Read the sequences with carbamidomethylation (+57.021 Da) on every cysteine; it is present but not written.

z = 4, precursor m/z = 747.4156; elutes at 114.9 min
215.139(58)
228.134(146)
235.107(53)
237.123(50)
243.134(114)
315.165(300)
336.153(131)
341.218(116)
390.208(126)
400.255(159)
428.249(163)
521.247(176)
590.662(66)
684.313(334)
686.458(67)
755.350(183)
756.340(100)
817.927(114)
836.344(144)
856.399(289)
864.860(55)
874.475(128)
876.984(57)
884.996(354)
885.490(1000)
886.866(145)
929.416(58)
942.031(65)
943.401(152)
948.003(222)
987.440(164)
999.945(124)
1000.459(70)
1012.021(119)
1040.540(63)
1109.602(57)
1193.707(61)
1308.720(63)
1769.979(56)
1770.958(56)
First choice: LSNLIEVTAYIPGIGHN(deam)LQEHSVVLIR 85%
PTMs: deamidation on N17; Monoisotopic mass: 2985.6288 Da; Mass error: +1.5 ppm; Matched intensity: 40%; Backbone bonds with an ion: 8 of 26; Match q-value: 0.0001; Protein match: Small ribosomal subunit protein uS12 (rpsL, P59167); Residues: 70-96; Species: Streptococcus mutans; Order taken from the database: L1-N3, I5-V7, T8-Y10, P12-H16, L18-H21, S22-R27
Assigned peaks: 885.490 y16++, 315.165 b3, 428.249 b4, 400.255 a4, 228.134 int. GIG, 341.218 int. NLI, 686.458 y6, 590.662 y16+++, 942.031 y17++, 1308.720 y11, 1193.707 y10, 1109.602 y20++, 876.984 y16-NH3++, 1769.979 y16

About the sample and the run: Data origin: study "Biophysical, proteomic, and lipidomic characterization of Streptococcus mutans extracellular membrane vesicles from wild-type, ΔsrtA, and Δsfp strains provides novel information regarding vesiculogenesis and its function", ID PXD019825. Taxonomy: Streptococcus mutans serotype C. Bligh and Dyer protein extraction, trypsin/Lys-C digestion, nanoLC on C18 with a 260 min gradient, Q Exactive HF Orbitrap, label-free, data-dependent acquisition. The sample: material: cytoplasmic membrane; medium: Terleckyj defined medium; genotype: sfp deletion. Cleaved with trypsin. Measurements were performed with Q Exactive HF as the instrument.